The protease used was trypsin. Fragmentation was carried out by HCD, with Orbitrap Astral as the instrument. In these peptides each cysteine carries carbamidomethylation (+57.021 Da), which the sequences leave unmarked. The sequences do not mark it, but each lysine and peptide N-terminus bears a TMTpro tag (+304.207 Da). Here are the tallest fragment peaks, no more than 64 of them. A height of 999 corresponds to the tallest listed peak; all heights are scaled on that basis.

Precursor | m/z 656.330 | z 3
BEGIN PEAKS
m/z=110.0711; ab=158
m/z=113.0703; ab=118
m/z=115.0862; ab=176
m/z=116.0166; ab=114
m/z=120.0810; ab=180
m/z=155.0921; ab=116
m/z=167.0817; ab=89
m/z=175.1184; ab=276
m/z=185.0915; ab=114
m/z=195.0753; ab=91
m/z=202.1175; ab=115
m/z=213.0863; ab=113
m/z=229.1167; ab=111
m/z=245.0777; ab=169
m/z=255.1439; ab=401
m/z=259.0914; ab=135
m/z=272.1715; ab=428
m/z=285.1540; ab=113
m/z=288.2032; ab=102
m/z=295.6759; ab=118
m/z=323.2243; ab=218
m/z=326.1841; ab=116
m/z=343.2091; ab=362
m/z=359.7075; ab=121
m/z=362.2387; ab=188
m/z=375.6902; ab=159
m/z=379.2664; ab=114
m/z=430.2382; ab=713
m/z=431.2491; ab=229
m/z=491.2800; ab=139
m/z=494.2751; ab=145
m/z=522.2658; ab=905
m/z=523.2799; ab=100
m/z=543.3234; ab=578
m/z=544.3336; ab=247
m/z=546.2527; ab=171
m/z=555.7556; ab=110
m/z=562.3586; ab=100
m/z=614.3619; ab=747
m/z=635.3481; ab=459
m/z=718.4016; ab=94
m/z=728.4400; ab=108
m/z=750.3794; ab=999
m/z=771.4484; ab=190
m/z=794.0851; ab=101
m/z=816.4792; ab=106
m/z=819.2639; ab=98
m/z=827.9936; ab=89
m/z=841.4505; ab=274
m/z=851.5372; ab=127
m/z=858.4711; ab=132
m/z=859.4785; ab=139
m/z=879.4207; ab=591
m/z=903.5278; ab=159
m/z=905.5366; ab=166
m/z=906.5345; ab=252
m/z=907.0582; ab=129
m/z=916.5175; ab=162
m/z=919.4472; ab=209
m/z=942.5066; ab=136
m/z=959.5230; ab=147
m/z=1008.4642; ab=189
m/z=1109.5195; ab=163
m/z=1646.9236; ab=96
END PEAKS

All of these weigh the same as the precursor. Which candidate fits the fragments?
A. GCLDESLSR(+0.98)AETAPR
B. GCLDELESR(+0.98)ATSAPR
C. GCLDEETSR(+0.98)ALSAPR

The answer is C, GCLDEETSR(+0.98)ALSAPR. Matching b and y ions: 8 for A, 9 for B and 16 for C.

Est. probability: 90%
Interpreted peaks:
  175.1184 y1
  272.1715 y2
  343.2091 y3
  430.2382 y4
  543.3234 y5
  614.3619 y6
  771.4484 y7
  858.4711 y8
  959.5230 y9
  362.2387 b1
  522.2658 b2
  635.3481 b3
  750.3794 b4
  879.4207 b5
  1008.4642 b6
  1109.5195 b7
  255.1439 y2-NH3
  326.1841 y3-NH3
  841.4505 y8-NH3
  942.5066 y9-NH3
  494.2751 a2
  229.1167 int LD
  245.0777 int DE
  259.0914 int EE
  859.4785 y8 M+1